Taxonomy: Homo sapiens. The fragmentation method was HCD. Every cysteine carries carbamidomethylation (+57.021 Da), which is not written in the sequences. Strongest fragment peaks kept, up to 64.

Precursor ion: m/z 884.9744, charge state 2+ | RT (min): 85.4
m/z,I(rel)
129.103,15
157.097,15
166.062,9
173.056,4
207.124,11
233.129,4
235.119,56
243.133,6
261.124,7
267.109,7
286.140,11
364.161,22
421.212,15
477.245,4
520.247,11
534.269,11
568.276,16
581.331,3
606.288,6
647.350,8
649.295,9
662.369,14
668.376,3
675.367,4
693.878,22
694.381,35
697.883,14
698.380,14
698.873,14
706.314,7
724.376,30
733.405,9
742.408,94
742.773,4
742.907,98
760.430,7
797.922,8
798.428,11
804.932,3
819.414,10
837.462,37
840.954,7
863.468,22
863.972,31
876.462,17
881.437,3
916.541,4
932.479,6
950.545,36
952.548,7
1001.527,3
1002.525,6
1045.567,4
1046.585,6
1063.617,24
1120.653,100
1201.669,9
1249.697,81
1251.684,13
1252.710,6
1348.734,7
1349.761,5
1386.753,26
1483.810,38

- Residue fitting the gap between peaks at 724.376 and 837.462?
  Between the peaks lies a gap of 113.086, matching leucine or isoleucine (L/I), for which the residue mass is 113.084.

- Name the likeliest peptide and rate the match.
  (+43.01)-LEPHEGLLLRFPYAA - 0.99

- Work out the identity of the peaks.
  [(129.103, "a1"), (157.097, "b1"), (207.124, "internal PH-CO"), (233.129, "internal PY-CO"), (235.119, "internal PH"), (261.124, "internal PY"), (267.109, "internal HE"), (286.140, "b2"), (364.161, "internal EPH"), (421.212, "y4"), (520.247, "b4"), (534.269, "internal PHEGL"), (568.276, "y5"), (647.350, "internal PHEGLL"), (649.295, "b5"), (693.878, "y12++"), (694.381, "y12++ iso1"), (706.314, "b6"), (724.376, "y6"), (733.405, "y13-H2O++"), (742.408, "y13++"), (742.907, "y13++ iso1"), (797.922, "y14-H2O++"), (798.428, "y14-H2O++ iso1"), (804.932, "b13++"), (837.462, "y7"), (876.462, "precursor-NH3++"), (932.479, "b8"), (950.545, "y8"), (1045.567, "b9"), (1063.617, "y9"), (1120.653, "y10"), (1201.669, "b10"), (1249.697, "y11"), (1348.734, "b11"), (1386.753, "y12"), (1483.810, "y13")]

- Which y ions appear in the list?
  y4, y5, y6, y7, y8, y9, y10, y11, y12 and y13.

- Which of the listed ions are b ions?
  b1, b2, b4, b5, b6, b8, b9, b10, b11 and b13.